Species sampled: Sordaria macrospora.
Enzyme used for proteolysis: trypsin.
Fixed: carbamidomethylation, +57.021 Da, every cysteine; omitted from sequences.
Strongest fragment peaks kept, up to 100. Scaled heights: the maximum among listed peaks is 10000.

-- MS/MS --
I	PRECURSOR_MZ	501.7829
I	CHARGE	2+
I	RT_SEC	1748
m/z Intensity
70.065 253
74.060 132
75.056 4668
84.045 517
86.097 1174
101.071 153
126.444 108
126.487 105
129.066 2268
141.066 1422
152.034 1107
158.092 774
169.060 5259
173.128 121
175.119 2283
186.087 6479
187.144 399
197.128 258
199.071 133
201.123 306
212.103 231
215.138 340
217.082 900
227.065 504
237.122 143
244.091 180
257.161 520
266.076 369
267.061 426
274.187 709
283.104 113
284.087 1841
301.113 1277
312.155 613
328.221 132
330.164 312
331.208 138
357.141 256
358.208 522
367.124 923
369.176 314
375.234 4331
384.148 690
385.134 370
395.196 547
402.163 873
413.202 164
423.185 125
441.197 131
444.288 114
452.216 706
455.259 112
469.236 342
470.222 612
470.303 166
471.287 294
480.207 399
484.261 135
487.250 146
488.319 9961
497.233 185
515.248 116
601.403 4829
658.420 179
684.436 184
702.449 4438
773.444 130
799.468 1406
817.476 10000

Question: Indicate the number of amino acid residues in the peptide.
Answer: The peptide is 9 residues long.

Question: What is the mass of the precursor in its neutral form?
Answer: 1001.551 Da [(m/z − 1.00728) × 2].

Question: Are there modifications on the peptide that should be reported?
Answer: No modifications to list.

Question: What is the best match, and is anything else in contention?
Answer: GQDTIITVR
Confidence: very high

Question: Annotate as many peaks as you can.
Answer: 175.12 (y1) | 274.19 (y2) | 375.23 (y3) | 488.32 (y4) | 601.40 (y5) | 702.45 (y6) | 817.48 (y7) | 186.09 (b2) | 301.11 (b3) | 402.16 (b4) | 515.25 (b5) | 257.16 (y2-NH3) | 358.21 (y3-NH3) | 470.30 (y4-H2O) | 471.29 (y4-NH3) | 684.44 (y6-H2O) | 799.47 (y7-H2O) | 169.06 (b2-NH3) | 283.10 (b3-H2O) | 284.09 (b3-NH3) | 384.15 (b4-H2O) | 385.13 (b4-NH3) | 497.23 (b5-H2O) | 158.09 (a2) | 487.25 (a5) | 173.13 (internal TV-CO) | 187.14 (internal TI-CO) | 197.13 (internal TI-H2O) | 199.07 (internal DT-H2O) | 201.12 (internal TV) | 215.14 (internal TI) | 217.08 (internal DT) | 244.09 (internal QD) | 312.16 (internal DTI-H2O) | 328.22 (internal TII) | 330.16 (internal DTI) | 74.06 (Imm-T) | 84.05 (Imm-Q-NH3) | 86.10 (Imm-L/I) | 101.07 (Imm-Q)

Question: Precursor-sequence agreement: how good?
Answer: +0.7 ppm, based on a calculated m/z of 501.7826.